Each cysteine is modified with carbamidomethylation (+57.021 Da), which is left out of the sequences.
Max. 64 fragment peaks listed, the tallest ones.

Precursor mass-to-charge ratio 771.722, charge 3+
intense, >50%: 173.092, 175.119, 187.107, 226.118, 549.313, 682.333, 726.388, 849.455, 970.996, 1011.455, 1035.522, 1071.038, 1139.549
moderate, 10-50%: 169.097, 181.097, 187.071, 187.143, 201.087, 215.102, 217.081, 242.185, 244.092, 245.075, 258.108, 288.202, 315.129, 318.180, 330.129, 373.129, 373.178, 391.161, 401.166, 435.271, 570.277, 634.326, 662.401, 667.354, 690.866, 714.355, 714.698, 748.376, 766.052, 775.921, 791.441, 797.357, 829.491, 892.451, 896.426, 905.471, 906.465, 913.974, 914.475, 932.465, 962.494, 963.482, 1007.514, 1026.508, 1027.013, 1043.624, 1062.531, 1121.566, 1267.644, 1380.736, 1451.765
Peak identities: 173.092 (b2); 1071.038 (y18^2+); 187.107 (int(DV-28)); 1139.549 (y9); 1011.455 (y8); 970.996 (y16^2+); 226.118 (b3-18); 682.333 (y5); 849.455 (y14^2+); 1035.522 (y17^2+); 726.388 (y12^2+); 175.119 (y1); 1267.644 (y10); 201.087 (int(AE)); 896.426 (y7); 797.357 (y6); 775.921 (y13^2+); 914.475 (y15^2+ isotope); 1451.765 (y12); 244.092 (int(EN)); 634.326 (y10^2+); 913.974 (y15^2+); 215.102 (int(DV)); 1380.736 (y11); 391.161 (int(NEF)); 1027.013 (y17-17^2+); 330.129 (int(DVD)); 690.866 (y11^2+); 714.355 (y18^3+); 766.052 (parent-17^3+); 570.277 (y9^2+); 1026.508 (y17-18^2+); 315.129 (int(AEN)); 288.202 (y2); 1062.531 (y18-17^2+); 714.698 (y18^3+ isotope); 318.180 (int(FVA)); 242.185 (int(LK)); 1121.566 (y19^2+); 373.129 (int(ENE))
Rank 1: ATAENEFVALKKDVDCAYLR (prob. 0.99)
Formula: C101H161N27O33S; Bond coverage: 17 of 19; Precursor neutral mass: 2312.144 Da; Order not shown by the fragments: C16-Y18

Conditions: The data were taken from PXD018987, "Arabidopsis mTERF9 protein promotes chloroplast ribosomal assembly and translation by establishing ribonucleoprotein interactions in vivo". The origin of the sample is Arabidopsis thaliana. Which instrument? Q Exactive.